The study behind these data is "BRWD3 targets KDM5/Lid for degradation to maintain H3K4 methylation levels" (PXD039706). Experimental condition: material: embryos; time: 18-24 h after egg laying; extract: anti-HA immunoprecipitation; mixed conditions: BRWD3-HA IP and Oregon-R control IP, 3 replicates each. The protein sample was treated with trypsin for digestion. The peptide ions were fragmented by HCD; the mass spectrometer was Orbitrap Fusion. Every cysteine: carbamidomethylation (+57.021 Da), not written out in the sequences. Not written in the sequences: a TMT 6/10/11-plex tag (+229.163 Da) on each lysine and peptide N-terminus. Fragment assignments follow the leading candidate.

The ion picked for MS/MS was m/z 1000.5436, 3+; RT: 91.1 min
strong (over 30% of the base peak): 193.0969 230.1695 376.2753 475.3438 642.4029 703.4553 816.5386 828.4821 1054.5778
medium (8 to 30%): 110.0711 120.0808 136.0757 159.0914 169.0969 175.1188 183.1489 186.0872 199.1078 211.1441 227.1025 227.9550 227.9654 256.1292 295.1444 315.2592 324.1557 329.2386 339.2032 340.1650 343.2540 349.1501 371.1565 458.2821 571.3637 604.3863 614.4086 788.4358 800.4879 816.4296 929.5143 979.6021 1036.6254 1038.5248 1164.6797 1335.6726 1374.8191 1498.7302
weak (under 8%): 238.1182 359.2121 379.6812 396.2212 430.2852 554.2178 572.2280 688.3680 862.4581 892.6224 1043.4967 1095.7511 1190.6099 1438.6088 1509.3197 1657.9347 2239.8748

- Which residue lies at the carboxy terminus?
  Lysine [K].

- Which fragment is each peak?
  642.4029 -> b4, 828.4821 -> b5, 230.1695 -> tag ion, 703.4553 -> y4, 376.2753 -> y1, 1054.5778 -> b7, 816.5386 -> y5, 475.3438 -> y2, 183.1489 -> PI-CO internal, 604.3863 -> y3, 571.3637 -> b3, 1036.6254 -> y7, 800.4879 -> a5, 227.1025 -> PE internal, 458.2821 -> b2, 136.0757 -> immonium Y, 159.0914 -> immonium W, 1164.6797 -> y8, 1374.8191 -> y10, 199.1078 -> PE-CO internal, 349.1501 -> QGY internal, 211.1441 -> PI internal, 371.1565 -> PASD internal, 979.6021 -> y6, 339.2032 -> PIQ internal, 186.0872 -> QG internal, 329.2386 -> b1, 324.1557 -> PEP internal, 169.0969 -> PA internal, 256.1292 -> PAS internal, 614.4086 -> a4, 238.1182 -> PAS-H2O internal, 396.2212 -> PIQG internal, 430.2852 -> a2

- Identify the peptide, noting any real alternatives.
  VELAWPEPASDGGSPIQGYIVEVK
Conf.: high, 99%

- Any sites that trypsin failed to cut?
  No missed sites.